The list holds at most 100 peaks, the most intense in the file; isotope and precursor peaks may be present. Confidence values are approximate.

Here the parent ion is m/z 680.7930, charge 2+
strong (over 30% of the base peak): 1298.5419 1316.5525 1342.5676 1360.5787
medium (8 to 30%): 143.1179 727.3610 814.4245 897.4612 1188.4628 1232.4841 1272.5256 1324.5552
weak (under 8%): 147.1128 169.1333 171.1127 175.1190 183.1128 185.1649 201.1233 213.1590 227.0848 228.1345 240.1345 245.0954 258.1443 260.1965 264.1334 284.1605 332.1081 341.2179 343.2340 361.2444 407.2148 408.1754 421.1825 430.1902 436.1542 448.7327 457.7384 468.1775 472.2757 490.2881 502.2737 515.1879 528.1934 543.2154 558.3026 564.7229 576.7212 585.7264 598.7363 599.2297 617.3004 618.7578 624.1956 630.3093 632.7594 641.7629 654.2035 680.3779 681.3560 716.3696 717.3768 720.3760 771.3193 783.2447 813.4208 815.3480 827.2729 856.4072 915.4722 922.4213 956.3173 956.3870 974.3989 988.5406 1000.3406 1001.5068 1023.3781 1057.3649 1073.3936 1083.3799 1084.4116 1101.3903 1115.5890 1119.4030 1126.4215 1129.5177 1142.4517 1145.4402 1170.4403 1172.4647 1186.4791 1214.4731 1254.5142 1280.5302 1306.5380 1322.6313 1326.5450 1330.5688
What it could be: {"GLSEDTTEETLK with a calcium ion in place of two protons (+37.947 Da) (unlocalised)": 0.40}
Neutral mass: 1359.571 Da
Peak assignments:
ion	m/z
prec	1360.5787
a_2	143.1179
b_11	1214.4731
b_10	1101.3903
y_1	147.1128
a_11	1186.4791
b_9	1000.3406
b_10-H2O	1083.3799
y_10-H2O	1172.4647
b_2	171.1127
y_4-H2O	472.2757
a_10	1073.3936
b_3	258.1443
y_8	974.3989
y_2	260.1965
y_8-H2O	956.3870
y_3	361.2444
b_3-H2O	240.1345
y_6	720.3760
y_9-H2O 2+	543.2154
y_4	490.2881
y_3-H2O	343.2340

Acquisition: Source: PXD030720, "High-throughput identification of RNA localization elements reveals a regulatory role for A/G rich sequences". Origin (species): Mus musculus. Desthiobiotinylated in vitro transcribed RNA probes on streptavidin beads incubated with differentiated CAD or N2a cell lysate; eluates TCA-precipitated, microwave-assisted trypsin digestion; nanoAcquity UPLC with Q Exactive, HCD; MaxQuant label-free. Sample conditions: material: RNA pull-down eluate from differentiated neuronal cell lysate; extract: desthiobiotinylated RNA affinity purification. Cleavage enzyme: trypsin. Spectra from Q Exactive HF. Where isotope peaks gave a fragment's charge, it was converted to its singly charged m/z.